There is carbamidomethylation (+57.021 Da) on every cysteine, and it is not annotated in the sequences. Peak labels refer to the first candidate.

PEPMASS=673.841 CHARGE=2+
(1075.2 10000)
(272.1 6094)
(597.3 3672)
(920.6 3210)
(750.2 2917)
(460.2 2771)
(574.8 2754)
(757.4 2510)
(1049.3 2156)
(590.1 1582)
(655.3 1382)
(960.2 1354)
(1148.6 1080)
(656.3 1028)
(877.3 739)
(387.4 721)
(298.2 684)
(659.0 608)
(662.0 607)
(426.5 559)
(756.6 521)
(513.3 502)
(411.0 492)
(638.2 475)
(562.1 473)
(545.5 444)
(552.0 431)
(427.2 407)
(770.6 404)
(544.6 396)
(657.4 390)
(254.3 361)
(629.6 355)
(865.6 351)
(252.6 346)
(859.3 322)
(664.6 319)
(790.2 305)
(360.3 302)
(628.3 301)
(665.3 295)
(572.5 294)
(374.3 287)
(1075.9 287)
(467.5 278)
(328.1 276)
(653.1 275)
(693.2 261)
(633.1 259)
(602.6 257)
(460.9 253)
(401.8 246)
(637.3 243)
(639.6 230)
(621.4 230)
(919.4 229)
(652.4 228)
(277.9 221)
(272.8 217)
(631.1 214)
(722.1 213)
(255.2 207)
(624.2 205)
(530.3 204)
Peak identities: 1075.2 -> b9, 272.1 -> y2, 597.3 -> y5, 920.6 -> y7, 750.2 -> b6, 574.8 -> y9^2, 757.4 -> y6, 1049.3 -> y8, 590.1 -> b5, 960.2 -> b8, 1148.6 -> y9, 298.2 -> b3, 427.2 -> b4
Putative peptide: VVVEYCPLDPR - 99%
Modified residues: only the fixed ones
Calculated monoisotopic mass: 1345.6700 Da
Intensity explained: 64%
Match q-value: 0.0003
Order taken from the database: P7-L8, P10-R11

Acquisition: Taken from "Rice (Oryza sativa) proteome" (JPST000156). Sample organism: Oryza sativa. The sample: material: undifferentiated cultured cells; extract: tryptic digest; fraction: IEF fraction 1. Proteolytic enzyme: trypsin. Mass spectrometer used: LTQ Orbitrap. Fragment masses are of low resolution, good to about 0.5 m/z.